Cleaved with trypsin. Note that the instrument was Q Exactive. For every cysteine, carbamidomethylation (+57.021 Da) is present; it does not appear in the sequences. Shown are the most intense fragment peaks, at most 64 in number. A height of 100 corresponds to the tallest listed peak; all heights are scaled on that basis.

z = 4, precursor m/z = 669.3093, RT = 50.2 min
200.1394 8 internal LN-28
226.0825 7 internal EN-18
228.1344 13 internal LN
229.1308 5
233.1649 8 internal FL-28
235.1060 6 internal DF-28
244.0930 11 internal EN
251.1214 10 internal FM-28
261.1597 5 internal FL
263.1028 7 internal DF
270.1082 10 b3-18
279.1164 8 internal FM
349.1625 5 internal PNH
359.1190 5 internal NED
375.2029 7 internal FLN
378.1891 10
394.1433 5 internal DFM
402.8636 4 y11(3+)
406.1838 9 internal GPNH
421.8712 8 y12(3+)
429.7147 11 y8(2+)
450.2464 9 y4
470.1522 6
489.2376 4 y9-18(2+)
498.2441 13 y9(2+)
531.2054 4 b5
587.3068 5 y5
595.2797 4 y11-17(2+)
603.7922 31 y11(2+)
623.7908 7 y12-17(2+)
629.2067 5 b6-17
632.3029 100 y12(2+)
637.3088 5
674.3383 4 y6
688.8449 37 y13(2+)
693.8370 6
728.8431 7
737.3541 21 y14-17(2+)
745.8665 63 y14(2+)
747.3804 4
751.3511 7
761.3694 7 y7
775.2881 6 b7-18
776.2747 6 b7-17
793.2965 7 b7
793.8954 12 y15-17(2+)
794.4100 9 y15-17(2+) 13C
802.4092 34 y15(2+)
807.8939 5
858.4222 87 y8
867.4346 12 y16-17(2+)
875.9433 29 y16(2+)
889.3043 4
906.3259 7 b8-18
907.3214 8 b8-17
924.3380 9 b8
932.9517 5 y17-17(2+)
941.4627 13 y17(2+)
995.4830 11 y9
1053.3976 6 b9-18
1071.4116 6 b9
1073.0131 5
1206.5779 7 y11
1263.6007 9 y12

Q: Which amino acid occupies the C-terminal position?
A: Arginine, symbol R.

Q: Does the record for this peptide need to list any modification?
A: Nope.

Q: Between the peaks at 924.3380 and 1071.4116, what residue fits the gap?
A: Taking the difference yields 147.0736, in agreement with phenylalanine (F), residue mass 147.0684.

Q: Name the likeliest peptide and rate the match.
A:
* GTENEDFMFLNLGPNHPSSHGAFR	firm

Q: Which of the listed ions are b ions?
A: b5, b7, b8 and b9.

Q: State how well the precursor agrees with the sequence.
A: Compared with the calculated m/z (669.3080), the error amounts to +1.9 ppm.

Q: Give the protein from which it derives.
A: NADH-quinone oxidoreductase subunit C/D (nuoC, Q7N2I9), residues 209 to 232.

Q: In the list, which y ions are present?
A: y4, y5, y6, y7, y8, y9, y11, y12, y13, y14, y15, y16 and y17.